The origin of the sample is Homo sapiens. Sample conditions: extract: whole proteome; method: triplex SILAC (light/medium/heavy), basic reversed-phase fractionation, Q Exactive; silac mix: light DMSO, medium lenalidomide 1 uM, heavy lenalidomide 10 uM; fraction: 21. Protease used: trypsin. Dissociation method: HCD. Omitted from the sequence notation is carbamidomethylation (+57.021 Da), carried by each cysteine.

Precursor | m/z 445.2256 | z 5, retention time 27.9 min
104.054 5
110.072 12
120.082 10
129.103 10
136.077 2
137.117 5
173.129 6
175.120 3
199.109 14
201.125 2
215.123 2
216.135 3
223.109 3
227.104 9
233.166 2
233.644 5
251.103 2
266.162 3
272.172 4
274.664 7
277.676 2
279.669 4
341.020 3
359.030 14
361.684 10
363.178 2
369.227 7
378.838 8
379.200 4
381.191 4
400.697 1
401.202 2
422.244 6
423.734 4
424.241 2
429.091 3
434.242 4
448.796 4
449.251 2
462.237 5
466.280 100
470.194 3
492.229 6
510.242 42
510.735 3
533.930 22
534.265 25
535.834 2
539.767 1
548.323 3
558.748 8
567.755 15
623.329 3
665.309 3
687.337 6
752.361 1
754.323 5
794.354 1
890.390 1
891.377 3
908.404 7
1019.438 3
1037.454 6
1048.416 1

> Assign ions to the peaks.
104.054 (imm(M)), 110.072 (imm(H)), 120.082 (imm(F)), 136.077 (imm(Y)), 175.120 (y1), 199.109 (b2-NH3), 216.135 (b2), 223.109 (int SY-CO), 227.104 (int PE), 233.644 (y4(2+)), 251.103 (int SY), 266.162 (int HK), 272.172 (y2), 369.227 (y3), 379.200 (b3), 381.191 (int HKD), 423.734 (y7(2+)), 449.251 (y4-NH3), 466.280 (y4), 470.194 (int PENE), 492.229 (b4-H2O), 510.242 (b4), 533.930 (y13(3+)), 534.265 (y13(3+) 13C), 623.329 (b5), 687.337 (y11(2+)), 754.323 (int PENEFH)

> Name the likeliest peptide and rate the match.
1. KSYMIPENEFHHKDPPPR | 99%

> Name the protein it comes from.
THO complex subunit 2 (THOC2, Q8NI27), residues 1177 to 1194.

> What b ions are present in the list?
b2, b3, b4 and b5.

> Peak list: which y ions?
y1, y2, y3, y4, y7, y11 and y13.

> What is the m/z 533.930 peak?
At m/z 533.930 the ion is y13(3+), which denotes the last 13 residues (PENEFHHKDPPPR), charge 3+.